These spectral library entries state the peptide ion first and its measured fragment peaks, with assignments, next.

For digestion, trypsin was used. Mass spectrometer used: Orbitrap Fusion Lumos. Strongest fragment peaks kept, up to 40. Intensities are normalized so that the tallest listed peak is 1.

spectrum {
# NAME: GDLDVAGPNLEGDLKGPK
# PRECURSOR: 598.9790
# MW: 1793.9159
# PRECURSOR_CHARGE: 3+
120.081, 0.05
133.061, 0.41
136.076, 0.31
159.077, 0.07
175.119, 0.09
187.107, 0.06
201.122, 0.04
212.103, 0.04
229.118, 0.06
245.125, 0.05
248.069, 0.13
259.038, 0.10
262.151, 0.10
276.064, 0.53
286.140, 0.04 <b3>
293.113, 0.14
296.107, 0.04
301.187, 0.08 <y3>
348.119, 0.18
392.182, 0.06
401.163, 0.05 <b4>
418.240, 0.51
439.128, 0.11
453.143, 0.05
531.324, 0.60
542.368, 0.04 <y5>
568.171, 0.14
630.392, 0.56
714.413, 0.15 <y7>
741.423, 0.08
759.435, 0.68
843.457, 0.20 <y8>
904.483, 0.05
922.498, 1.00
956.534, 0.06 <y9>
1070.579, 0.06 <y10>
1150.615, 0.04 <y11-NH3>
1167.635, 0.19 <y11>
1224.658, 0.15 <y12>
1295.696, 0.11 <y13>
}
Assignment confidence: 99%

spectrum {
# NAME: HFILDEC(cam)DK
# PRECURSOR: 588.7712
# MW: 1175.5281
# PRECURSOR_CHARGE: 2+
110.071, 0.52 <imm. H>
129.102, 0.23 <y1-H2O>
130.086, 0.06 <y1-NH3>
147.113, 0.26 <y1>
157.096, 0.07
178.214, 0.05
187.143, 0.06
201.123, 0.15 <LD-CO internal>
215.139, 0.09
229.118, 0.49 <LD internal>
242.184, 0.08
249.097, 0.05
257.139, 0.33 <a2>
260.196, 1.00
262.139, 0.05 <y2>
278.153, 0.04
285.134, 0.46 <b2>
328.186, 0.57
329.188, 0.70
344.147, 0.05
359.267, 0.12
360.268, 0.17
380.206, 0.13 <b3-H2O>
398.218, 0.07 <b3>
422.169, 0.11 <y3>
442.274, 0.12
473.352, 0.08
500.287, 0.05
551.209, 0.12 <y4>
570.368, 0.06
579.285, 0.05
580.310, 0.04
626.333, 0.04 <b5>
650.326, 0.06
666.238, 0.09 <y5>
779.321, 0.24 <y6>
799.426, 0.04
892.406, 0.45 <y7>
912.518, 0.04
1039.475, 0.30 <y8>
}
Assignment confidence: 99%

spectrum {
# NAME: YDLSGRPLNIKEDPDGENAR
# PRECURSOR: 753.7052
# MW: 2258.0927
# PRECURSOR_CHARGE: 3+
129.102, 0.20
136.076, 0.24 <imm. Y>
175.119, 0.04 <y1>
233.092, 0.04
251.101, 0.07 <a2>
279.097, 0.15 <b2>
286.175, 0.03
546.261, 0.29 <y5>
612.341, 0.03
661.007, 0.03 <y18³⁺>
661.333, 0.05
684.860, 0.04 <b12-H2O²⁺>
692.335, 0.06 <b6>
737.268, 0.03
738.424, 0.04
758.341, 1.00 <y7>
823.512, 0.06
866.519, 0.04
873.368, 0.15 <y8>
979.595, 0.05
1002.407, 0.27 <y9>
1016.516, 0.27 <b9>
1045.489, 0.03
1101.598, 0.20 <a10>
1109.482, 0.04
1110.599, 0.08
1129.601, 0.10 <b10>
1130.506, 0.06 <y10>
1130.547, 0.07
1131.523, 0.04
1223.670, 0.06
1338.698, 0.03
1386.734, 0.11 <b12>
1501.765, 0.25 <b13>
1780.885, 0.05 <y16>
1867.925, 0.18 <y17>
1981.007, 0.21 <y18>
2096.031, 0.21 <y19>
2242.082, 0.04
2258.092, 0.41
}
Assignment confidence: 99%